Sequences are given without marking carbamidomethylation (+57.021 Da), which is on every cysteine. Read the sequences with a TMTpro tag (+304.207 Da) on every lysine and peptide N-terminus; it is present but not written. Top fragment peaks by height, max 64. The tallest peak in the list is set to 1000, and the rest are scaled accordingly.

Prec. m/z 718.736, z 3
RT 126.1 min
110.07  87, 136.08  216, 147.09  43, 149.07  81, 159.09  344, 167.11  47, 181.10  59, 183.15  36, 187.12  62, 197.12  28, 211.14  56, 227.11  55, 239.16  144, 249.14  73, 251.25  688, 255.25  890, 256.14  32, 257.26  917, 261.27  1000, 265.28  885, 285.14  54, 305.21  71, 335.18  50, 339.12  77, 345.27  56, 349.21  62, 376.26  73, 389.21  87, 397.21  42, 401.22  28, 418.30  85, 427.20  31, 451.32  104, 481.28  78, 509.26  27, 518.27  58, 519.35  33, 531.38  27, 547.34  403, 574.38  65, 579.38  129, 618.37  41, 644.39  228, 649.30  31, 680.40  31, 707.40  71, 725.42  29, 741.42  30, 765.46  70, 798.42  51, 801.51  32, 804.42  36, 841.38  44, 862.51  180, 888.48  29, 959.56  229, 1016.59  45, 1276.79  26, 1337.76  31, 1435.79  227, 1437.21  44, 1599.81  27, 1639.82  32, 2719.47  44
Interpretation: IEPPPPEMPPWQK (99%)
Chemical formula: C89[13C]14H158N18[15N]4O25S | Bonds covered: 8 of 12 | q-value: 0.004 | Precursor neutral mass: 2153.186 Da | Cleavage: one end was not made by the enzyme | Residues whose order the peaks leave open: P4-M8
Peak identities: 159.09 -> Imm-W, 305.21 -> cleaved tag, 418.30 -> b_1+, 451.32 -> y_1+, 519.35 -> a_2+, 547.34 -> b_2+, 579.38 -> y_2+, 644.39 -> b_3+, 649.30 -> int. PPPPEM, 765.46 -> y_3+, 804.42 -> y_11++, 862.51 -> y_4+, 959.56 -> y_5+

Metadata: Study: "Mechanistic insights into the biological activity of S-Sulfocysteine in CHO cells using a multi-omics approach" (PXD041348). In terms of species, the sample is from Cricetulus griseus. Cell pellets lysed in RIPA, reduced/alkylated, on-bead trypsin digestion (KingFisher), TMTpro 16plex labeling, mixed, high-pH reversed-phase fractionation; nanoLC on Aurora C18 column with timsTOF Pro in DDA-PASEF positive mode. Sample details: run type: fraction series; strain: CHO-K1 GS; material: cells; extract: tryptic peptides, high pH reversed-phase fraction; fraction: fraction 3. The digesting enzyme was trypsin. Instrument | timsTOF Pro.